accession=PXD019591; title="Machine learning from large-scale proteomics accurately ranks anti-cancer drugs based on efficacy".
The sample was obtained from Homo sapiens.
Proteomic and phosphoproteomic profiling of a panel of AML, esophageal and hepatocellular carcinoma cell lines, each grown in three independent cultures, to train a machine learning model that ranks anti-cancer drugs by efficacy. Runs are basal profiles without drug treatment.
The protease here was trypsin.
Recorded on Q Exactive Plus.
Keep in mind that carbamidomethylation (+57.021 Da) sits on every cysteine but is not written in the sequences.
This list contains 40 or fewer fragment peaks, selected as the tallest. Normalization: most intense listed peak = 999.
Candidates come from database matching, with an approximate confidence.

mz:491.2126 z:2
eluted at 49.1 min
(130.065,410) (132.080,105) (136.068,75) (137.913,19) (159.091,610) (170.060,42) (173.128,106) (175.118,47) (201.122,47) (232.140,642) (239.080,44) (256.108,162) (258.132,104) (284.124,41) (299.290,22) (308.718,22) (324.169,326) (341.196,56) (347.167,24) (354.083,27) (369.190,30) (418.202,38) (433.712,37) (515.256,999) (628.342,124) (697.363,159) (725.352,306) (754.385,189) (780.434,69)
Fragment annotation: 515.26 = y5+; 232.14 = y2+; 159.09 = W immonium; 256.11 = b2-H3PO4+; 697.36 = y7-H3PO4+; 628.34 = y6+; 258.13 = y5++; 175.12 = y1+; 284.12 = internal-PAD; 418.20 = y4+; 369.19 = b3-H3PO4+; 354.08 = b2+; 347.17 = y3+
Best candidate: WS(+79.97)IPADGR
ID confidence: 99%
PTMs: phosphorylation on S2 | Calculated monoisotopic mass: 980.4117 Da | Share of listed intensity explained: 62% | Backbone bonds with an ion: 6 of 7 | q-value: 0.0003 | Protein: GTP-binding protein GEM (GEM, P55040) | Protein positions: 22-29 | Precursor neutral mass: 980.411 Da | Order not fixed by the main ion series: W1-S2